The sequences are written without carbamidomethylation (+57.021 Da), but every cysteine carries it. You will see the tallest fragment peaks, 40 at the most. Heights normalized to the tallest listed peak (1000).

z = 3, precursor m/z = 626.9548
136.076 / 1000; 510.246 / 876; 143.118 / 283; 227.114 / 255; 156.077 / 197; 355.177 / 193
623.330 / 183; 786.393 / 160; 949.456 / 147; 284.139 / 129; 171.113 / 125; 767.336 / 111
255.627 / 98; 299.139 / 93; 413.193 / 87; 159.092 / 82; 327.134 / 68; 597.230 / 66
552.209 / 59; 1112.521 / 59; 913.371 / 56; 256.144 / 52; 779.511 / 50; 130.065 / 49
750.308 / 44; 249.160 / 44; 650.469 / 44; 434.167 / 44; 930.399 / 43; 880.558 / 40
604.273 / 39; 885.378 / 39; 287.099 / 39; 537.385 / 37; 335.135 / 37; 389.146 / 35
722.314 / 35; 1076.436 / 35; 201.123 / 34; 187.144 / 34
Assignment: AVFDGNYYYYLPWAH (prob. 99%)
Modified residues: none; Calculated monoisotopic mass: 1877.8413 Da; Intensity explained: 89%; Stretches of unproven order: A1-V2, F3-N6
Peaks accounted for:
156.077  y1
227.114  y2
413.193  y3
510.246  y4
255.627  y4^2+
623.330  y5
786.393  y6
949.456  y7
1112.521  y8
171.113  b2
604.273  b6
767.336  b7
930.399  b8
750.308  b7-NH3
913.371  b8-NH3
1076.436  b9-NH3
143.118  a2
256.144  int. PW-CO
284.139  int. PW
287.099  int. DGN
299.139  int. YY-CO
327.134  int. YY
335.135  int. GNY
355.177  int. PWA
434.167  int. FDGN
136.076  imm. Y
159.092  imm. W

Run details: Species: Homo sapiens. Experimental condition: strain: A549; material: cells; treatment: TNF-alpha; extract: diGly ubiquitin remnant enrichment, SCX fractionation; method: SILAC labelling; fraction: 1. Fragmentation: HCD.